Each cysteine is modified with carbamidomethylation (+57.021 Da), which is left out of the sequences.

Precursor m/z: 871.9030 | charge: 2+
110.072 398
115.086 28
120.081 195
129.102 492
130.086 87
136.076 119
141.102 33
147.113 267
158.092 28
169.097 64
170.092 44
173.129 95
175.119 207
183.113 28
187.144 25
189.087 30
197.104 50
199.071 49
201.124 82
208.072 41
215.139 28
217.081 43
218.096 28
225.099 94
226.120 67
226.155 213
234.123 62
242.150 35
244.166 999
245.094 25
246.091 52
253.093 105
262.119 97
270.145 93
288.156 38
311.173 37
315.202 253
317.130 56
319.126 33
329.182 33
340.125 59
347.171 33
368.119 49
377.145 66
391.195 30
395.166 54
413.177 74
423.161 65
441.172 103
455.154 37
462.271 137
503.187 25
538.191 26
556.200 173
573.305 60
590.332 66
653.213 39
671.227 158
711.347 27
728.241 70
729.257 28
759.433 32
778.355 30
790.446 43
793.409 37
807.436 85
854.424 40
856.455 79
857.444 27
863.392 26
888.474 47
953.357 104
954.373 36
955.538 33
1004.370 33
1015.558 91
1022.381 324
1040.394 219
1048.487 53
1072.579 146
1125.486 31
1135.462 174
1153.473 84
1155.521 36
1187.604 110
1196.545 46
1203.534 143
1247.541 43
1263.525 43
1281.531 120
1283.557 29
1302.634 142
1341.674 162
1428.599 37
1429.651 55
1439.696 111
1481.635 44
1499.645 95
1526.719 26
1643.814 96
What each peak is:
m/z 147.11: y1 +K
m/z 244.17: y2 +P
m/z 315.20: y3 +A
m/z 462.27: y4 +F
m/z 590.33: y5 +Q
m/z 790.45: y7 +SL
m/z 1015.56: y9 +PQ
m/z 1072.58: y10 +G
m/z 1187.60: y11 +D
m/z 1302.63: y12 +D
m/z 1439.70: y13 +H
m/z 1526.72: y14 +S
m/z 217.08: b2 +DT
m/z 441.17: b4 +SH
m/z 556.20: b5 +D
m/z 671.23: b6 +D
m/z 728.24: b7 +G
m/z 953.36: b9 +PQ
m/z 1040.39: b10 +S
m/z 1153.47: b11 +L
m/z 1281.53: b12 +Q
m/z 1428.60: b13 +F
m/z 1499.65: b14 +A
m/z 129.10: y1-H2O
m/z 130.09: y1-NH3
m/z 226.16: y2-H2O
m/z 573.31: y5-NH3
m/z 711.35: y13-H2O++
m/z 199.07: b2-H2O
m/z 423.16: b4-H2O
m/z 538.19: b5-H2O
m/z 653.21: b6-H2O
m/z 1022.38: b10-H2O
m/z 1135.46: b11-H2O
m/z 1263.53: b12-H2O
m/z 1481.64: b14-H2O
m/z 189.09: a2
m/z 413.18: a4
m/z 1125.49: a11
m/z 863.39: p-NH3++
m/z 141.10: AP-CO internal
m/z 169.10: AP internal
m/z 173.13: SL-CO internal
m/z 183.11: SL-H2O internal
m/z 197.10: SH-CO internal
m/z 201.12: SL internal
m/z 225.10: SH internal
m/z 226.12: PQ internal
m/z 242.15: LQ internal
m/z 253.09: HD internal
m/z 311.17: QSL-H2O internal
m/z 329.18: QSL internal
m/z 340.13: SHD internal
m/z 347.17: QFA internal
m/z 368.12: HDD internal
m/z 455.15: SHDD internal
m/z 110.07: immonium H
m/z 120.08: immonium F
Candidate: DTSHDDGPQSLQFAPK (0.99)
Modified residues: none | Elemental formula: C74H111N21O28 | Calculated monoisotopic mass: 1741.7907 Da | Precursor error: +0.4 ppm | Intensity explained: 75% | Backbone bonds with an ion: 13 of 15 | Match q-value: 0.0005 | Precursor neutral mass: 1741.791 Da | Order not shown by the fragments: D1-T2, P8-Q9

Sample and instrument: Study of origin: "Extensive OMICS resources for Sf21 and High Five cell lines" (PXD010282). Species in the dataset: Spodoptera frugiperda and Trichoplusia ni. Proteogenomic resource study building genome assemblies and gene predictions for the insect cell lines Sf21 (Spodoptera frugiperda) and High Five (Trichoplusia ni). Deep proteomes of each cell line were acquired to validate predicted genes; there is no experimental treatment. enzyme=trypsin. Peaks come from MaxQuant's processed lists, in which most multiply charged fragments are given as 1+.